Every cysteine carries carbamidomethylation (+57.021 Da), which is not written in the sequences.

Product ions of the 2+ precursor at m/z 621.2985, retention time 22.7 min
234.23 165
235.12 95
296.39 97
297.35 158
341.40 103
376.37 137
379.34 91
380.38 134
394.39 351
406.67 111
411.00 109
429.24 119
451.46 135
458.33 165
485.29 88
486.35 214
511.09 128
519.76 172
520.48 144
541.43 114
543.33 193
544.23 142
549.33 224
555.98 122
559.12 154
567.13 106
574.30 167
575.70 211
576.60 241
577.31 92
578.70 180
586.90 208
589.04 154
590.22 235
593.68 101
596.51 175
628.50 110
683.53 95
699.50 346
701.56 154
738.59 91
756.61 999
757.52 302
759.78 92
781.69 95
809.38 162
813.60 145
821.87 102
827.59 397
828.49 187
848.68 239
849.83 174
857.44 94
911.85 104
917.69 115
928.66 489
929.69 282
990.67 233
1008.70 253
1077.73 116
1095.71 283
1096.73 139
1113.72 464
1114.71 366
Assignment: KGQTAGASFCSK (prob. 99%)
Chemical formula: C51H84N16O18S
Calculated monoisotopic mass: 1240.5870 Da
Mass error: -3.7 ppm
Explained intensity: 56%
Cleavages seen: 10 of 11
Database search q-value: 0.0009
From protein: Period circadian protein (per, P07663)
Species: Drosophila melanogaster
Measured neutral mass: 1240.582 Da
Order not fixed by the main ion series: G2-Q3
Explained peaks: [(756.61, "y7+"), (928.66, "y9+"), (1113.72, "y11+"), (827.59, "y8+"), (1114.71, "y11+ M+1"), (394.39, "y3+"), (699.50, "y6+"), (757.52, "y7+ M+1"), (1095.71, "b11+"), (929.69, "y9+ M+1"), (1008.70, "b10+"), (848.68, "b9+"), (990.67, "b10-H2O+"), (486.35, "b5+"), (828.49, "y8+ M+1"), (596.51, "b7-H2O+"), (234.23, "y2+"), (297.35, "b3-NH3+"), (701.56, "b8+"), (1096.73, "b11+ M+1"), (376.37, "y3-H2O+"), (1077.73, "b11-H2O+"), (541.43, "y4+"), (628.50, "y5+"), (296.39, "b3-H2O+"), (683.53, "b8-H2O+")]

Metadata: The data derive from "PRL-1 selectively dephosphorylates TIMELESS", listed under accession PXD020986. The sample was prepared from Drosophila melanogaster. S2 cells transfected with kinases, tagged TIM/PER and PRL-1 or PRL-1 dsRNA; copper induction, MG132 and cycloheximide; immunoprecipitation, SDS-PAGE band excision, in-gel digestion; LTQ Orbitrap Elite phosphosite identification (Proteome Discoverer msf results). Recorded for this sample: strain: S2; material: cells, immunoprecipitated gel band. Cleaved with trypsin. The mass spectrometer used was LTQ Orbitrap Elite, with CID as the fragmentation method. Low-resolution MS/MS; allow 0.5 m/z on fragment masses.